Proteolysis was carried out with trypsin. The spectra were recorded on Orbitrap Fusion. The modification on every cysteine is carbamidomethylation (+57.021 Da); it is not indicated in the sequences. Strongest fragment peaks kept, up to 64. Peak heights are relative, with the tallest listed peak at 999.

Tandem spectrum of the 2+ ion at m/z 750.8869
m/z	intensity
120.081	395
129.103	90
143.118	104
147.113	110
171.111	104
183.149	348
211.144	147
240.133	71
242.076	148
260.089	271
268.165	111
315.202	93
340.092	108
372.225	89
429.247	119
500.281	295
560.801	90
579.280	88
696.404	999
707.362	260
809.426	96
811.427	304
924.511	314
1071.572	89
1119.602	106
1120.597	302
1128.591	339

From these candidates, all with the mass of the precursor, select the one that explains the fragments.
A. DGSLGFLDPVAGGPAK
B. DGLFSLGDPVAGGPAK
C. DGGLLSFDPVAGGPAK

(A)

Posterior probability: 0.99
Ions assigned: y8 = 696.404; immonium F = 120.081; y12 = 1128.591; y10 = 924.511; y9 = 811.427; y6 = 500.281; b3 = 260.089; b3-H2O = 242.076; y5 = 429.247; PVA internal = 268.165; y1 = 147.113; LG internal = 171.111; LG-CO internal = 143.118; y3 = 315.202; y1-H2O = 129.103; y11 = 1071.572; y4 = 372.225